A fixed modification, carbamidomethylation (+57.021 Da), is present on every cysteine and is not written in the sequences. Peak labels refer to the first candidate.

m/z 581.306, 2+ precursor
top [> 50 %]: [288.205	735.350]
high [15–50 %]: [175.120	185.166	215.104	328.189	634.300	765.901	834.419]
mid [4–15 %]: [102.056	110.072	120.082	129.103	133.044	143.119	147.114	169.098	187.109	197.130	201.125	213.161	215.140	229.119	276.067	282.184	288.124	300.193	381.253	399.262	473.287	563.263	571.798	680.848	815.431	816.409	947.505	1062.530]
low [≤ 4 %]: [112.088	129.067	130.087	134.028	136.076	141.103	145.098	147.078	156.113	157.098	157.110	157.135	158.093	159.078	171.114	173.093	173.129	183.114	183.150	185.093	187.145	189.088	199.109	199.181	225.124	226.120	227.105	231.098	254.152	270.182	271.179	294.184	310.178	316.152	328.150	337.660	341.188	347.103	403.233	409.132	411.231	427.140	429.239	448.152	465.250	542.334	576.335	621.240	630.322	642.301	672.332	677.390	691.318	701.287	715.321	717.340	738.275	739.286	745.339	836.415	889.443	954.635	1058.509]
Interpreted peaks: y(6) 735.350, y(2) 288.205, b(3) 328.189, y(7) 834.419, int(LV-CO) 185.166, b(2) 215.104, y(5) 634.300, y(1) 175.120, y(8) 947.505, a(2) 187.109, int(VT) 201.125, y(4) 563.263, int(LV) 213.161, int(DL) 229.119, y(9) 1062.530, Imm-C(cam) 133.044, a(3) 300.193, int(CD) 276.067, y(7)-H2O 816.409, y(2)-NH3 271.179, int(VT-CO) 173.129, y(1)-NH3 158.093, y(3) 403.233, y(8)-H2O 2+ 465.250, int(VT-H2O) 183.114, int(TACD) 448.152, b(3)-H2O 310.178, int(TA-CO) 145.098, y(1)-H2O 157.110, int(DLVT) 429.239, y(6)-H2O 717.340, int(ACD) 347.103, int(TA) 173.093, Imm-R-NH3 112.088
Match: VDLVTACDIR (confidence 99%)
Molecular formula: C48H84N14O17S | Monoisotopic mass: 1160.5860 Da | Explained intensity: 69% | Stretches of unproven order: none

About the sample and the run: The analysed material came from Homo sapiens. The sample: method: Q Exactive, LC-MS/MS. The spectra were recorded with HCD fragmentation.